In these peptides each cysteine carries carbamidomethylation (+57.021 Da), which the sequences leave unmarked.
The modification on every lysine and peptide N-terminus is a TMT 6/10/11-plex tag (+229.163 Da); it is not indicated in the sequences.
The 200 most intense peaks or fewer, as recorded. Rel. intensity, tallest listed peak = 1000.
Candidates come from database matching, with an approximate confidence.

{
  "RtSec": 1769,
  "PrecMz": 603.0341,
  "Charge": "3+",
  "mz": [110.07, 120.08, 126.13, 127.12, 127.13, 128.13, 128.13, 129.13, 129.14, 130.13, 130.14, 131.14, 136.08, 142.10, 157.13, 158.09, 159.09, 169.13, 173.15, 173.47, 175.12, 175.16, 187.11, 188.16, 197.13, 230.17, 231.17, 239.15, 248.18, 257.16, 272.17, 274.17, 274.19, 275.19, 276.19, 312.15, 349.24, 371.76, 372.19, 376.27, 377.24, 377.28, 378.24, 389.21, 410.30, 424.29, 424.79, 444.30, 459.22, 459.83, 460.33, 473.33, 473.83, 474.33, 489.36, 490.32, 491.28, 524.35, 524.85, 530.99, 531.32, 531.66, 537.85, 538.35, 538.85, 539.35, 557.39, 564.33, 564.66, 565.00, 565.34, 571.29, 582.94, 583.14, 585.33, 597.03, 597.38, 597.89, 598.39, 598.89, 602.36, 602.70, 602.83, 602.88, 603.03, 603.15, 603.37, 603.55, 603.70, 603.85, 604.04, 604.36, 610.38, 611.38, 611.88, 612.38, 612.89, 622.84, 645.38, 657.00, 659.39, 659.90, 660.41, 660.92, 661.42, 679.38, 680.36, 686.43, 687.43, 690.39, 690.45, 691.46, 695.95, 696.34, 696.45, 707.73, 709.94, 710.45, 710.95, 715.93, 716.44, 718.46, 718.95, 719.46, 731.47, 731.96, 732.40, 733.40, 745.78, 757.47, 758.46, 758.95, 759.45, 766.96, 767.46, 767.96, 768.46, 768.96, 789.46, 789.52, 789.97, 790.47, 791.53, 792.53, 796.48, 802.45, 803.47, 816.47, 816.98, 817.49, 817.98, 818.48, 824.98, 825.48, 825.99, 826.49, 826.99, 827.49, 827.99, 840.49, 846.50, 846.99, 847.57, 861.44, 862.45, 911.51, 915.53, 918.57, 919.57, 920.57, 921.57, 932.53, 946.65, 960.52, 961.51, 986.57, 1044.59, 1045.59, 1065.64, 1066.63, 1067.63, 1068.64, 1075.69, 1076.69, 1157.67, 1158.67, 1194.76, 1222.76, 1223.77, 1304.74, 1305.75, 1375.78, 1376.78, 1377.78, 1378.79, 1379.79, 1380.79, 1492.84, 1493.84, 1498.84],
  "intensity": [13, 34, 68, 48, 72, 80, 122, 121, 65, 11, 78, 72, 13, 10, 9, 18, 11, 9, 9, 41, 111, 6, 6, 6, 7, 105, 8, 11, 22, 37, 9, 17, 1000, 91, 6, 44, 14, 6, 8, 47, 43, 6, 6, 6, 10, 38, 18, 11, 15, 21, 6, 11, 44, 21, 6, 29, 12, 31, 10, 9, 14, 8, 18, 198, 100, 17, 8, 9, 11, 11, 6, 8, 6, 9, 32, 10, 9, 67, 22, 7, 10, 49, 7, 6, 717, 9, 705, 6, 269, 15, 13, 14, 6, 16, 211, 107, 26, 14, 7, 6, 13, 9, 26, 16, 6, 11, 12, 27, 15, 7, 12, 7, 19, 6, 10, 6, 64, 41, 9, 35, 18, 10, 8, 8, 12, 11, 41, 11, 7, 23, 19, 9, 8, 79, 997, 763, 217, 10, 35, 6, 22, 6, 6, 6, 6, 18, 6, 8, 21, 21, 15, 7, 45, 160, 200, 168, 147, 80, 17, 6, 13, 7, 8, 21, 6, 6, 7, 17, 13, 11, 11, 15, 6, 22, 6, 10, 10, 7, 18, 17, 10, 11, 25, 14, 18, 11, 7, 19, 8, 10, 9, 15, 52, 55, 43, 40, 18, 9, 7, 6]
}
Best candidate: FLKVEFPVDVR (99%)
Mods: only the fixed ones
Calculated monoisotopic mass: 1806.0809 Da
Mass error: -0.3 ppm
Taxon: Chaetomium thermophilum
Residues whose order the peaks leave open: none
Peak assignments:
274.19  y_2
767.46  b_9 2+
767.96  b_9 2+ 13C
603.03  p 3+
603.37  p 3+ 13C
603.70  p 3+ 13C2
768.46  b_9 2+ 13C2
611.88  b_6 2+
538.35  b_5 2+
128.13  reporter ion
129.13  reporter ion
175.12  y_1
612.38  b_6 2+ 13C
230.17  cleaved tag
538.85  b_5 2+ 13C
275.19  y_2 13C
128.13  reporter ion
130.14  reporter ion
127.13  reporter ion
131.14  reporter ion
126.13  reporter ion
129.14  reporter ion
709.94  b_8 2+
127.12  reporter ion
312.15  PVD internal
473.83  b_4 2+
377.24  b_1
732.40  y_6
710.45  b_8 2+ 13C
424.29  b_3 2+
257.16  y_2-NH3
715.93  y_10 2+
120.08  F immonium
585.33  y_5
490.32  b_2
660.41  b_7 2+
612.89  b_6 2+ 13C2
1075.69  b_5
960.52  y_8
474.33  b_4 2+ 13C
861.44  y_7
1222.76  b_6
424.79  b_3 2+ 13C
716.44  y_10 2+ 13C
158.09  y_1-NH3
539.35  b_5 2+ 13C2
660.92  b_7 2+ 13C
459.22  FPVD internal
1076.69  b_5 13C
349.24  a_1
659.39  y_9 2+
604.04  p 3+ 13C3
130.13  reporter ion
733.40  y_6 13C
597.03  p-H2O 3+
768.96  b_9 2+ 13C3
710.95  b_8 2+ 13C2
169.13  PV-CO internal
231.17  cleaved tag 13C
1223.77  b_6 13C
372.19  y_3-NH3
847.57  b_3
197.13  PV internal
1194.76  a_6
862.45  y_7 13C
961.51  y_8 13C
946.65  b_4
661.42  b_7 2+ 13C2
276.19  y_2 13C2
378.24  b_1 13C
389.21  y_3

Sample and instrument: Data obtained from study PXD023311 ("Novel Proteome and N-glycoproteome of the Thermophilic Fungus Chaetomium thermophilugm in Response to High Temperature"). Taxonomy: Thermochaetoides thermophila. Sample details: strain: CGMCC 3.17990; material: mycelium; medium: CCM medium; time: 3 days growth; temperature: 30, 50 and 55 °C mixed in one TMT set; fraction: 3. Proteolytic enzyme: trypsin. Mass spectrometer Q Exactive Plus, fragmentation HCD.